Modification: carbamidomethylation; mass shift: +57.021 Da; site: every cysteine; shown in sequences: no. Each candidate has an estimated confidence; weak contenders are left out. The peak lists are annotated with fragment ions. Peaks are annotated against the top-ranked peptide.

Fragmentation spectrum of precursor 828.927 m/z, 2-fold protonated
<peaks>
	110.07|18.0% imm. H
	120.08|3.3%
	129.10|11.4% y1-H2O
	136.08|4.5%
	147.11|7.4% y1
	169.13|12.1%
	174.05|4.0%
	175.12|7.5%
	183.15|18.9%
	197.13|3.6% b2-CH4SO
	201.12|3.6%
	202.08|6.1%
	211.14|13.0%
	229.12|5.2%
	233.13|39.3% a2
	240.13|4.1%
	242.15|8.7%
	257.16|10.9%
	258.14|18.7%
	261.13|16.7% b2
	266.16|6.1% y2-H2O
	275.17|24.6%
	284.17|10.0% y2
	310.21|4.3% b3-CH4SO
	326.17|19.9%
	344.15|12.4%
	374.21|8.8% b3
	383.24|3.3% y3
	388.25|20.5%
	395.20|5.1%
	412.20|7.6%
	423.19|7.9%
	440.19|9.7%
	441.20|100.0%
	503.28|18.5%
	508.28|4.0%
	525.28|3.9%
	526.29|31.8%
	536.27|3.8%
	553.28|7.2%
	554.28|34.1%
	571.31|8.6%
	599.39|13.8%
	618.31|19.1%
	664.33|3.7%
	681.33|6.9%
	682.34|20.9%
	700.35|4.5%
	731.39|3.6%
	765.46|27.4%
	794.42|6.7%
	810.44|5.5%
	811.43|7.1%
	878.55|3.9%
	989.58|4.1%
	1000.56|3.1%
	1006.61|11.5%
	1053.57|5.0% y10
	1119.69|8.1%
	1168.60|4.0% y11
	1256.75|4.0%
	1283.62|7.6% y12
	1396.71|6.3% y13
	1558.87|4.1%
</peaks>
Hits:
- M[Oxidation]ILDDGGDLTNLVHK, probability 80%
- something else, probability 20%
Observed mass: 1655.839 Da

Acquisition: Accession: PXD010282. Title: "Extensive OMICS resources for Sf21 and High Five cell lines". The study's record names Spodoptera frugiperda and Trichoplusia ni. Cleaved with trypsin. The peak lists were processed by MaxQuant, which moves fragments of known charge to their 1+ m/z.